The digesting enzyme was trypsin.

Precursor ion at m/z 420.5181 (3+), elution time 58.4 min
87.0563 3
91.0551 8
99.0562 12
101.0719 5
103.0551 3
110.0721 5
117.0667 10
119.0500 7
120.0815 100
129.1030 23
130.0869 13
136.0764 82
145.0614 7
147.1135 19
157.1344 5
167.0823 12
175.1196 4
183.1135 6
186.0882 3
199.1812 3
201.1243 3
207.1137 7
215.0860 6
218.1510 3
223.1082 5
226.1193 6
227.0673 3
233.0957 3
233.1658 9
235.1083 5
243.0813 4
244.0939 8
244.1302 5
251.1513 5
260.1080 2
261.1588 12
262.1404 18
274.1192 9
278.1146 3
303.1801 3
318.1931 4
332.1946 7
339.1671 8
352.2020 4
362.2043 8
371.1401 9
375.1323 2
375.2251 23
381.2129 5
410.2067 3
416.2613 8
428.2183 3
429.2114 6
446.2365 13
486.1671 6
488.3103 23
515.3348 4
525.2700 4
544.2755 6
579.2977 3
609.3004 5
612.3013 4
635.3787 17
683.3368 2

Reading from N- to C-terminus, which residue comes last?
K, that is, lysine.

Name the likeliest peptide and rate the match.
EMQDFYNANK
ID confidence: very strong

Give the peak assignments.
* 120.08 = imm(F)
* 136.08 = imm(Y)
* 129.10 = y1-18
* 147.11 = y1
* 130.09 = y1-17
* 446.24 = y4
* 261.16 = y2
* 371.14 = b3-18
* 244.09 = internal QD
* 332.19 = y3
* 486.17 = b4-18
* 429.21 = y4-17
* 101.07 = imm(Q)
* 244.13 = y2-17
* 609.30 = y5
* 243.08 = b2-18
* 186.09 = internal NA
* 278.11 = internal YN
* 87.06 = imm(N)
* 233.10 = a2
* 260.11 = internal MQ
* 375.13 = internal MQD
Probably mixed in: EVQAFASYGSAK/3 at m/z 419.88, with y2 218.15, y4 362.20, b4 428.22, y5 525.27, y6 612.30, y7 683.34